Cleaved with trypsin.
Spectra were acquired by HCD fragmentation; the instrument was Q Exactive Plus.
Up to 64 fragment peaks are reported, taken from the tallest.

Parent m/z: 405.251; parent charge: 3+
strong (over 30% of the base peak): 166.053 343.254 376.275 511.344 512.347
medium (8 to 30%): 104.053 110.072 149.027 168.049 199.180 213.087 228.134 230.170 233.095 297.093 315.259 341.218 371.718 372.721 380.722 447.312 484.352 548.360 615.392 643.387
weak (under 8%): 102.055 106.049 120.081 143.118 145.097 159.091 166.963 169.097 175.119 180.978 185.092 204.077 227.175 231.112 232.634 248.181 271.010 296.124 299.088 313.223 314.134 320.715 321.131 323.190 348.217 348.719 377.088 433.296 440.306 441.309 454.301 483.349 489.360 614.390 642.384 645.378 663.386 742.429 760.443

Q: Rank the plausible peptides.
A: GGIIIPDTAK(+229.16), probability 0.99

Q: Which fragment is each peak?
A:
y(1) 376.275
tag ion 230.170
y(2) 447.312
y(5)-H2O²⁺ 371.718
b(3) 228.134
b(4) 341.218
y(3) 548.360
y(5)²⁺ 380.722
a(4) 313.223
y(4) 663.386
y(4)-H2O 645.378
y(5)-H2O 742.429
b(5) 454.301
y(5) 760.443
y(4)-H2O²⁺ 323.190